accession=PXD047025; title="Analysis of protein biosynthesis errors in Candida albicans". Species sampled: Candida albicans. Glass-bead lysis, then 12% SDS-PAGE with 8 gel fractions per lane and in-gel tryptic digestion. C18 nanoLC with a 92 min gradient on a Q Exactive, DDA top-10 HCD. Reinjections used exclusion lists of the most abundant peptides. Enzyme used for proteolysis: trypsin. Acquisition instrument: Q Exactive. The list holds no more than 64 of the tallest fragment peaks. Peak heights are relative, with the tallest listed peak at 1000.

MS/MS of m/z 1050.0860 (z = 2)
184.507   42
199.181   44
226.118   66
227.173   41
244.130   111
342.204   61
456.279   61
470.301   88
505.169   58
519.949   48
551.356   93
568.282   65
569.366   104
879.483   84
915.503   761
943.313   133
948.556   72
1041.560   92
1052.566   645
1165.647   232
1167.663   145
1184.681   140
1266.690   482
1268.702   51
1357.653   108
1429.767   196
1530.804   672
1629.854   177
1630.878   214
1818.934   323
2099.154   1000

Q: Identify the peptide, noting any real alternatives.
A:
1. ILDKVTYTLHPTFANPIR	99%

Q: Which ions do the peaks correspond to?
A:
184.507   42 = ?
199.181   44 = a2
226.118   66 = ?
227.173   41 = b2
244.130   111 = internal DK
342.204   61 = b3
456.279   61 = internal LDKV
470.301   88 = b4
505.169   58 = ?
519.949   48 = ?
551.356   93 = b5-H2O
568.282   65 = ?
569.366   104 = b5
879.483   84 = y15++
915.503   761 = y8
943.313   133 = ?
948.556   72 = ?
1041.560   92 = prec-NH3++
1052.566   645 = y9
1165.647   232 = y10
1167.663   145 = b10-NH3
1184.681   140 = b10
1266.690   482 = y11
1268.702   51 = ?
1357.653   108 = ?
1429.767   196 = y12
1530.804   672 = y13
1629.854   177 = y14
1630.878   214 = ?
1818.934   323 = ?
2099.154   1000 = prec

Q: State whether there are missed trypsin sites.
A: After K4; 1 in total.